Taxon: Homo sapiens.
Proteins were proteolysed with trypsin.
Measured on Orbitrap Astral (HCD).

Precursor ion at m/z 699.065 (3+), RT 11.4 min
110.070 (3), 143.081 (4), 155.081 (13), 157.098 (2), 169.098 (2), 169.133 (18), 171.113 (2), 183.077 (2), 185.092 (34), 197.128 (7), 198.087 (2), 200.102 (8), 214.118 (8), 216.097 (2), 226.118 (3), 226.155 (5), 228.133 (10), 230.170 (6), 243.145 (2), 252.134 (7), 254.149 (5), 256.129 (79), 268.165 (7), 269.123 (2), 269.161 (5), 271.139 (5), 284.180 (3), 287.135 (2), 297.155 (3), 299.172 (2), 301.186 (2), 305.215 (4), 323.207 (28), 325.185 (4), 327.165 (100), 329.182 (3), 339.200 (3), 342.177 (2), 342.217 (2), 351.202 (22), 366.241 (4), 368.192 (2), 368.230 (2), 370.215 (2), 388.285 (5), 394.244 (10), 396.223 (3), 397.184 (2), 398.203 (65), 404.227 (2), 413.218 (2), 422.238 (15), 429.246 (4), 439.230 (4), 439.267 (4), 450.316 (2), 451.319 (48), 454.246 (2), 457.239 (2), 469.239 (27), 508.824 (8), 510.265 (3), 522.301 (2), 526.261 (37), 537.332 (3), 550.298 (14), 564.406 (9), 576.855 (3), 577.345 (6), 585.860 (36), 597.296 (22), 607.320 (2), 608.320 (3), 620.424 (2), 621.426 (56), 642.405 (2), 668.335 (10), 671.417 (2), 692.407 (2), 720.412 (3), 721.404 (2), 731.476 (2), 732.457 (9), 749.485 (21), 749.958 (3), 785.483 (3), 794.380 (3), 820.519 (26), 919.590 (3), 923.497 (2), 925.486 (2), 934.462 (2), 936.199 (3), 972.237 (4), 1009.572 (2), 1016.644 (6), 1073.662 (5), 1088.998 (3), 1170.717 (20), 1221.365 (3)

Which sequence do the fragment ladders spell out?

The precursor has m/z 699.065 and charge 3+, which gives a neutral mass of 2094.173 Da.

y ladder (C-terminus first), start = water + proton (19.018):
y1 451.319: +432.301 = K(+304.21)
y2 564.406: +113.087 = L/I
y3 621.426: +57.020 = G
y4 749.485: +128.059 = Q
y5 820.519: +71.034 = A
y6 919.590: +99.071 = V
y7 1016.644: +97.054 = P
y8 1073.662: +57.018 = G
y9 1170.717: +97.055 = P
The last y ion falls 924.46 short of MH+, which corresponds to a stretch of undetermined residues

b series, N-terminal end first, starting from the mass of a proton (1.007):
b2 185.092: +184.085 = possibly P + S
b3 256.129: +71.037 = A
b4 327.165: +71.036 = A
b5 398.203: +71.038 = A
b6 469.239: +71.036 = A
b7 526.261: +57.022 = G
b8 597.296: +71.035 = A
b9 668.335: +71.039 = A

Between the cleavages of b 668.335 and y 1170.717, by the precursor mass: 257.14 = possibly A + W, or R + T

These singly charged ions give only part of the sequence: {184.085}AAAAGAA{257.14}PGPVAQGLK(+304.21). Any L could be I.

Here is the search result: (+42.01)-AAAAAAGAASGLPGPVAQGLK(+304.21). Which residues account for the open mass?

Gap 184.085 -> (+42.01)-AA (184.085)
Gap 257.14 -> SGL (257.138)
The whole peptide comes to 2094.176 Da, against 2094.173 measured.

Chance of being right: 0.99
Fragment annotation: 143.081 [int AA], 155.081 [int PG], 157.098 [a2], 169.133 [int PV-CO], 171.113 [int GL], 185.092 [b2], 197.128 [int PV], 198.087 [int ASG-H2O], 200.102 [int AQ], 214.118 [int AAA], 216.097 [int ASG], 228.133 [a3], 252.134 [int PGP], 254.149 [int GPV], 256.129 [b3], 268.165 [int GLP], 271.139 [int AAAG], 287.135 [int GAAS], 299.172 [a4], 305.215 [whole tag], 325.185 [int GLPG], 327.165 [b4], 329.182 [int ASGL], 351.202 [int PGPV], 396.223 [int PVAQ], 398.203 [b5], 422.238 [int PGPVA], 451.319 [y1], 469.239 [b6], 508.824 [y7++], 526.261 [b7], 537.332 [y8++], 550.298 [int PGPVAQ], 564.406 [y2], 577.345 [y9-NH3++], 585.860 [y9++], 597.296 [b8], 621.426 [y3], 642.405 [y10++], 668.335 [b9], 731.476 [y4-H2O], 732.457 [y4-NH3], 749.485 [y4], 794.380 [b11-H2O], 820.519 [y5], 919.590 [y6], 1016.644 [y7], 1073.662 [y8], 1170.717 [y9]